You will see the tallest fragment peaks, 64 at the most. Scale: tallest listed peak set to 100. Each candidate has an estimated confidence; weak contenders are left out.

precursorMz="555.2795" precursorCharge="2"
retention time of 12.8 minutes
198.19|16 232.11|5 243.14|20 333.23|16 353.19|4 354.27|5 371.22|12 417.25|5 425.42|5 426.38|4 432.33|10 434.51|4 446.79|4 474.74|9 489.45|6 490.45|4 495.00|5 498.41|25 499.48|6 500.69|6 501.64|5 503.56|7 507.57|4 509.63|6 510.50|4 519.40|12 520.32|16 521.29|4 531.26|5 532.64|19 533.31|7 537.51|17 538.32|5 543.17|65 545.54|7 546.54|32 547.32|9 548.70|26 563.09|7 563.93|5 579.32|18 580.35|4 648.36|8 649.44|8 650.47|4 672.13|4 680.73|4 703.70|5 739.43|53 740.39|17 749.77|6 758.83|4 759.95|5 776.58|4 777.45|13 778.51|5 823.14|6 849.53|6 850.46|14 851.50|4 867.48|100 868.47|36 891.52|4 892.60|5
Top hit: [Carbamidomethyl]-GKQC[Carbamidomethyl]FVTGR
How sure: 0.80
Not ruled out: GK[Carbamidomethyl]QC[Carbamidomethyl]FVTGR [0.05]
Positional isomers that this scan does not fully resolve.
Precursor neutral mass: 1108.544 Da
What each peak is under the best match: 232.11 (y2), 333.23 (y3), 432.33 (y4), 579.32 (y5), 739.43 (y6), 867.48 (y7), 498.41 (y8^2+), 243.14 (b2), 371.22 (b3), 531.26 (b4), 777.45 (b6), 849.53 (y7-H2O), 353.19 (b3-H2O), 354.27 (b3-NH3), 850.46 (y7-NH3 or a7), 546.54 (prec-H2O^2+), 580.35 (y5 13C), 740.39 (y6 13C), 778.51 (b6 13C), 868.47 (y7 13C)

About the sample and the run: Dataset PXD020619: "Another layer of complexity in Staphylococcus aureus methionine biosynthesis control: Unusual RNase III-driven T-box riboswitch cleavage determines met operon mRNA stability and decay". The sample derives from Staphylococcus aureus subsp. aureus str. Newman. Conditions of this sample: strain: Newman; material: cells; medium: chemically defined medium without methionine; treatment: methionine addition after methionine deprivation; dose: 10 mM methionine; time: 240 min after methionine addition; method: Orbitrap Elite, label-free. Proteolysis: trypsin. The peptide ions were fragmented by CID. MS2 resolution: low (0.5 m/z tolerance).